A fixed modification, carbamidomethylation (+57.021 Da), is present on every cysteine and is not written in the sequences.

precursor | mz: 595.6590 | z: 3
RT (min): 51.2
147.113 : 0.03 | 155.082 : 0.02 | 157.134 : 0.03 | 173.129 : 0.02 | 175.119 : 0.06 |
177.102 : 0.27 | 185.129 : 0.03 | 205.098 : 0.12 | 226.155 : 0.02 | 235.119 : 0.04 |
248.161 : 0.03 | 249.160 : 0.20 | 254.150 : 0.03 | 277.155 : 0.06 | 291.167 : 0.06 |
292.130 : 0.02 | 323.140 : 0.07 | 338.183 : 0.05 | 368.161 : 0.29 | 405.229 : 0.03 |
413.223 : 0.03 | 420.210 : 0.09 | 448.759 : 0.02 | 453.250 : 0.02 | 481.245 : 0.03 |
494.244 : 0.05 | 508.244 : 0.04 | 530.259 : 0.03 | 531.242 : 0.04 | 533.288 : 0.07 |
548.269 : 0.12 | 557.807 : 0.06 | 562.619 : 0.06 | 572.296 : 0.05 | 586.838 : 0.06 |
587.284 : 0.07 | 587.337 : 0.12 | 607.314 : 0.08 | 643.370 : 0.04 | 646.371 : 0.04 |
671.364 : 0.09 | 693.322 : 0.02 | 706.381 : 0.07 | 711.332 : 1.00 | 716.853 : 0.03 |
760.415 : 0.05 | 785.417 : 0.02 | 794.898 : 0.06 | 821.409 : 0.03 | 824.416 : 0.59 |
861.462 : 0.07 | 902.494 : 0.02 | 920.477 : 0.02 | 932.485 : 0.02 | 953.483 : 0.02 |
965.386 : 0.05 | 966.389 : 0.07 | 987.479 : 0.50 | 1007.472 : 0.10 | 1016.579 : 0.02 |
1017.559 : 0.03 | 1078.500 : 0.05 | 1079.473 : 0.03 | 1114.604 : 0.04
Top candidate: SLHPHVPGVTNLQVMR [strong, 90%]
Calculated mass: 1783.9516 Da
Precursor mass error: +2.0 ppm
Observed mass: 1783.955 Da
Order not shown by the fragments: S1-H3, P4-H5, V14-M15
Peak annotations:
ion	m/z
y1	175.119
y3	405.229
y4	533.288
y5	646.371
y6	760.415
y7	861.462
y9	1017.559
y10	1114.604
y10++	557.807
b3	338.183
b5	572.296
b6	671.364
b8++	413.223
a2	173.129
a6	643.370
Likely interfering peptide: GFYIYQEGSK, charge 2, m/z 596.29; its peaks: y1 147.113, b2 205.098, y3 291.167, b3 368.161, y4 420.210, b4 481.245, y5 548.269, y6 711.332, y7 824.416, y8 987.479

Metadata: organism=Cricetulus griseus. Experimental condition: strain: CHO-K1GS (non-antibody producing); material: cell pellet; medium: CD FortiCHO with 4 mM L-glutamine; treatment: cycloheximide before harvest; dose: 100 µg/ml for 5 min; time: 96 h (exponential phase). Proteins were cut into peptides with trypsin. Mass spectrometer: Orbitrap Eclipse. Fragmentation method: HCD.